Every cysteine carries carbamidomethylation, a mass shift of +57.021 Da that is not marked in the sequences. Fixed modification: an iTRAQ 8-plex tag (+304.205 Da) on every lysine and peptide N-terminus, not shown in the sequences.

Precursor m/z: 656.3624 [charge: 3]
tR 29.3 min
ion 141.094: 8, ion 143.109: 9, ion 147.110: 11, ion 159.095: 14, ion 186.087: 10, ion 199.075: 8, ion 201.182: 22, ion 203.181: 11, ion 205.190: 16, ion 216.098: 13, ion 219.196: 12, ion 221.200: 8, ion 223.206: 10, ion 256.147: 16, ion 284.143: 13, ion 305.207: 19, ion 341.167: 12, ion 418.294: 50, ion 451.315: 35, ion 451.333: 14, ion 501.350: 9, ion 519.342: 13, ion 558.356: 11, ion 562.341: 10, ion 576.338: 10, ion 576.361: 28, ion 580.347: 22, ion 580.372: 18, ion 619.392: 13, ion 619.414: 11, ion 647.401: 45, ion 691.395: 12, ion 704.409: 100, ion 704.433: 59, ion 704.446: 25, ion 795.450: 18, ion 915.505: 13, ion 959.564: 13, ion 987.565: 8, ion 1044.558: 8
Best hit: LTGAGPWGQSQEK
Confidence in the match: very strong, 99%
Precursor mass error: -4.1 ppm | Taxon: Felis catus | Measured neutral mass: 1966.065 Da | Order taken from the database: P6-W7, S10-Q11
Fragment annotation:
- int. GQ, 186.087
- int. QS, 216.098
- b1, 418.294
- y1, 451.315
- b2, 519.342
- b3-H2O, 558.356
- y2-H2O, 562.341
- b3, 576.361
- y2, 580.372
- b4, 647.401
- y3-NH3, 691.395
- b5, 704.433
- y4, 795.450
- a7, 959.564
- b7, 987.565
- b8, 1044.558

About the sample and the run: The sample material stems from Felis catus. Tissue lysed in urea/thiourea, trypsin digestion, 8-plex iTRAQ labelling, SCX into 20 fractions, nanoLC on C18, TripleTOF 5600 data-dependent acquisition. The proteins underwent trypsin digestion. The experiment used TripleTOF 5600 as its mass spectrometer.